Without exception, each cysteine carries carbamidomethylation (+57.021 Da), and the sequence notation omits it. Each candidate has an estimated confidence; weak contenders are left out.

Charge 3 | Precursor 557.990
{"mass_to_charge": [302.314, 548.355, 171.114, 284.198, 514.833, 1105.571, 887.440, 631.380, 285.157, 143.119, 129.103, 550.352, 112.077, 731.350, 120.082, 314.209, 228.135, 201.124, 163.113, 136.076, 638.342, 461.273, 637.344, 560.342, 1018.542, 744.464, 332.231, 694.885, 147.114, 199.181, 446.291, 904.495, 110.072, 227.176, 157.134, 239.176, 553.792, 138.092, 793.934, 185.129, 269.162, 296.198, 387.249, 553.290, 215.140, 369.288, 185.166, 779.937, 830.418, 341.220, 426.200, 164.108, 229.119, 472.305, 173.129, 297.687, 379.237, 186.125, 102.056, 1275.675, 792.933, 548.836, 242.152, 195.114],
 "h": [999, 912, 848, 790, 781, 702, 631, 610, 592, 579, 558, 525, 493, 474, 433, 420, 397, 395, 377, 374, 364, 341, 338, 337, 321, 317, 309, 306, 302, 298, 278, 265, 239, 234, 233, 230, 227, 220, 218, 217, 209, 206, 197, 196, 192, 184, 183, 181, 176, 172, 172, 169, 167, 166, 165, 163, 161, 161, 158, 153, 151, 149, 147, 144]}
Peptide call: LGLLGLSNCLAVEGKK
Match confidence: 99%
Chemical formula: C73H130N20O22S; Calculated monoisotopic mass: 1670.9389 Da; Backbone bonds with an ion: 13 of 15; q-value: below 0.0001; Observed mass: 1670.948 Da
Identified fragments: b(2) 171.114; b(3) 284.198; y(10) 1105.571; y(6) 631.380; a(2) 143.119; y(1)-H2O 129.103; y(12) 2+ 638.342; y(4) 461.273; y(5) 560.342; y(9) 1018.542; y(7) 744.464; y(3) 332.231; y(13) 2+ 694.885; y(1) 147.114; y(8) 904.495; y(10) 2+ iso1 553.792; y(10) 2+ 553.290; y(15) 2+ 779.937; int GLLG 341.220; imm. E 102.056; y(12) 1275.675

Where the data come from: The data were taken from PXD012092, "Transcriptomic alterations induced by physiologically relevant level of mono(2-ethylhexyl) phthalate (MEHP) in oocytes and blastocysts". The sample material stems from Bos taurus. Recorded for this sample: material: in vitro matured oocytes (pool of 200). Enzymatic digestion was performed using trypsin. The instrument used was Q Exactive.